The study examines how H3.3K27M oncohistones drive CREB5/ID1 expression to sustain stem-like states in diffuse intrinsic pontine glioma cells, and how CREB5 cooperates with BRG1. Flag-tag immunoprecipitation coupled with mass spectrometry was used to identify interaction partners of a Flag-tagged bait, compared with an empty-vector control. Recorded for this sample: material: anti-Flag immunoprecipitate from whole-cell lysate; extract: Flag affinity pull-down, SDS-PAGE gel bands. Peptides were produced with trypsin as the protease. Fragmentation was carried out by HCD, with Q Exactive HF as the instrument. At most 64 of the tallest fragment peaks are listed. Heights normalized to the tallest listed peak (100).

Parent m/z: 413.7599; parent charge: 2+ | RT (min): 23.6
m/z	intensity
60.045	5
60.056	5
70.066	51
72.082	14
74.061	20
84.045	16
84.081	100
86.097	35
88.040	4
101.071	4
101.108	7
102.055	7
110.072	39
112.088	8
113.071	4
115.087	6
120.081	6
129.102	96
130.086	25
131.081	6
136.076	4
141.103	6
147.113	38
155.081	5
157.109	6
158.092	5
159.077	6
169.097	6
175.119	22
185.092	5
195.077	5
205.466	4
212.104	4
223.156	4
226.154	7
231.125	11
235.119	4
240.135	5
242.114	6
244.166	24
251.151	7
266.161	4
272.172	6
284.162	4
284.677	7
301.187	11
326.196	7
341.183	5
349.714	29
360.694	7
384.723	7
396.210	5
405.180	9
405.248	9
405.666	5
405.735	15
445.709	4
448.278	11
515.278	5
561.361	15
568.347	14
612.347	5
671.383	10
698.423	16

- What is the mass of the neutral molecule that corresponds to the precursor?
  In daltons, 825.505, from (m/z − 1.00728) × 2.

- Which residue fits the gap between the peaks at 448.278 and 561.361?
  A gap of 113.083 fits leucine or isoleucine (L/I), residue mass 113.084.

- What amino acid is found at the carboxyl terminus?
  Lysine (K)

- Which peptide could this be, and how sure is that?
  KHITSLK
Confidence: almost certain
Other possibilities: none in contention

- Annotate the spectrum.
  60.045 immonium S
74.061 immonium T
84.081 immonium K-NH3
86.097 immonium L/I
101.108 a(1)
110.072 immonium H
129.102 y(1)-H2O
130.086 y(1)-NH3
147.113 y(1)
266.161 b(2)
284.162 b(5)^2
349.714 y(6)^2
405.248 precursor-NH3^2
448.278 y(4)
561.361 y(5)
698.423 y(6)

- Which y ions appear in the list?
  y1, y4, y5 and y6.